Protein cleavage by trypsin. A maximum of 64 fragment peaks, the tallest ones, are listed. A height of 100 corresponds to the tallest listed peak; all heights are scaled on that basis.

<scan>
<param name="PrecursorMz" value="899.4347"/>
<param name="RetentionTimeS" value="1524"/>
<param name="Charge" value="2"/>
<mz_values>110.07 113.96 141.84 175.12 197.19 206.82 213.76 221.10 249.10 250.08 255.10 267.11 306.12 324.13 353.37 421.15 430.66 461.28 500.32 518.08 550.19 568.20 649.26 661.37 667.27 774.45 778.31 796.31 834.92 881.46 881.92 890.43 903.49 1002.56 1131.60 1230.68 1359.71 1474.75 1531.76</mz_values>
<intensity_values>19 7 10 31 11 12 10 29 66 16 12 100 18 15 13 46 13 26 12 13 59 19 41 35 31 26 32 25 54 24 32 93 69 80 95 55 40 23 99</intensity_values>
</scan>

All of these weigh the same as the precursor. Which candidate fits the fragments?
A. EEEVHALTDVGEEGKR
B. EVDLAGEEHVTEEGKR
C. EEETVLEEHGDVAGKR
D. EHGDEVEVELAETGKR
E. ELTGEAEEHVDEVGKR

Candidate D.

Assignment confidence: confident, 99%
Interpreted peaks: y_1 at 175.12, y_4 at 461.28, y_6 at 661.37, y_7 at 774.45, y_8 at 903.49, y_9 at 1002.56, y_10 at 1131.60, y_11 at 1230.68, y_12 at 1359.71, y_13 at 1474.75, y_14 at 1531.76, y_15++ at 834.92, b_2 at 267.11, b_3 at 324.13, b_5 at 568.20, b_6 at 667.27, b_7 at 796.31, b_2-H2O at 249.10, b_3-H2O at 306.12, b_4-H2O at 421.15, b_5-H2O at 550.19, b_6-H2O at 649.26, b_7-H2O at 778.31, parent-H2O++ at 890.43, imm. H at 110.07